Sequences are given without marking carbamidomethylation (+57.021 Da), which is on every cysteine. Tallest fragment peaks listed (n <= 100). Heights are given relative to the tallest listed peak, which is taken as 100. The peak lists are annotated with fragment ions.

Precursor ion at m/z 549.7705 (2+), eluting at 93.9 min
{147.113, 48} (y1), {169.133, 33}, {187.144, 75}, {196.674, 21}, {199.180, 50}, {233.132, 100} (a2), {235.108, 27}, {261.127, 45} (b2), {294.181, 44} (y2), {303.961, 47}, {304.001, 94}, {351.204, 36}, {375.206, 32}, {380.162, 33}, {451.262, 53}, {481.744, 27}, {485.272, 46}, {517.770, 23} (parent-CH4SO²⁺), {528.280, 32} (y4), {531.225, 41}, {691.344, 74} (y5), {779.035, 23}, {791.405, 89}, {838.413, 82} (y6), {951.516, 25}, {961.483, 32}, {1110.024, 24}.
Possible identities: {"M[+15.9949]LFYSFFK": "99%"}
PTMs: oxidation on M1 | Theoretical neutral mass: 1097.5256 Da | Bond coverage: 5 of 7 | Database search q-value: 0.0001 | Source protein: U6 snRNA-associated Sm-like protein LSm2 (LSM2, A6QQV3) | Species: Bos taurus | Observed mass: 1097.526 Da | Order not fixed by the main ion series: M1-L2, S5-F6

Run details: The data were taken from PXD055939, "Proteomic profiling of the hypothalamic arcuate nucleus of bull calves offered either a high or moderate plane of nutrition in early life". Sample source (organism): Bos taurus. Sample details: material: hypothalamic arcuate nucleus. Protease used: trypsin. Mass spectrometer Q Exactive HF, fragmentation HCD.